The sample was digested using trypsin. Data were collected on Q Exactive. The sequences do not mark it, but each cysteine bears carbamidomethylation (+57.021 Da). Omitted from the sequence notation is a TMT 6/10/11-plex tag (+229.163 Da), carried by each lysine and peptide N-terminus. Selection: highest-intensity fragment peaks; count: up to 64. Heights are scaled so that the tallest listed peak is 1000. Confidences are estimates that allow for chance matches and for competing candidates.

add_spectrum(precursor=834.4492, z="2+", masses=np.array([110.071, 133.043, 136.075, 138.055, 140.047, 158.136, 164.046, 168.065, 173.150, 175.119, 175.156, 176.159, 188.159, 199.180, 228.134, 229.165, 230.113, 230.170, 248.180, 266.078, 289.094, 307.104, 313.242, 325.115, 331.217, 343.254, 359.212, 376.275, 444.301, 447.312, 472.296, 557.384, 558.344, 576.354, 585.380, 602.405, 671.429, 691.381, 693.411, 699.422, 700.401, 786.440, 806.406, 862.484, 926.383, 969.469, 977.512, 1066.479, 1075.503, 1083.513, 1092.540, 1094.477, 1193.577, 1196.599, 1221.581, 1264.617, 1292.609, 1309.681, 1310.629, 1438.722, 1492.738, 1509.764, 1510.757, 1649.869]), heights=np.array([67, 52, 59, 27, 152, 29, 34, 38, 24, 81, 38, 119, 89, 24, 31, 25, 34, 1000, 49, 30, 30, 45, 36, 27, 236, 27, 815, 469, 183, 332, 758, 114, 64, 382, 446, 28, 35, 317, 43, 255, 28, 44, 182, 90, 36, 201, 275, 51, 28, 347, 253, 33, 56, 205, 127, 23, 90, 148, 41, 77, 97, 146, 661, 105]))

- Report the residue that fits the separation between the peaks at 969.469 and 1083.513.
  It works out to 114.044, which fits asparagine (N) (residue mass 114.043).

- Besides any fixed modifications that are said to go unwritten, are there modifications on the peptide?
  None to report.

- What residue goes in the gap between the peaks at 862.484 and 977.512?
  The gap is 115.028, which matches aspartate (D), residue mass 115.027.

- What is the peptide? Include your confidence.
  ELINYDDEAK 99%

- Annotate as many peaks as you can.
  136.075 -> Y immonium; 228.134 -> internal IN; 230.170 -> whole tag; 331.217 -> a_1; 359.212 -> b_1; 376.275 -> y_1; 444.301 -> a_2; 447.312 -> y_2; 472.296 -> b_2; 557.384 -> a_3; 558.344 -> y_3-H2O; 576.354 -> y_3; 585.380 -> b_3; 671.429 -> a_4; 691.381 -> y_4; 699.422 -> b_4; 806.406 -> y_5; 862.484 -> b_5; 969.469 -> y_6; 977.512 -> b_6; 1066.479 -> y_7-NH3; 1075.503 -> b_7-NH3; 1083.513 -> y_7; 1092.540 -> b_7; 1196.599 -> y_8; 1221.581 -> b_8; 1264.617 -> a_9; 1292.609 -> b_9; 1309.681 -> y_9

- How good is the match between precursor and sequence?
  We calculate m/z 834.4483, so the error is +1.1 ppm.

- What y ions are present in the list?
  y1, y2, y3, y4, y5, y6, y7, y8 and y9.

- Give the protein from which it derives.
  non-specific serine/threonine protein kinase (NEMVEDRAFT_v1g95939, A7RWK9), residues 350 to 359.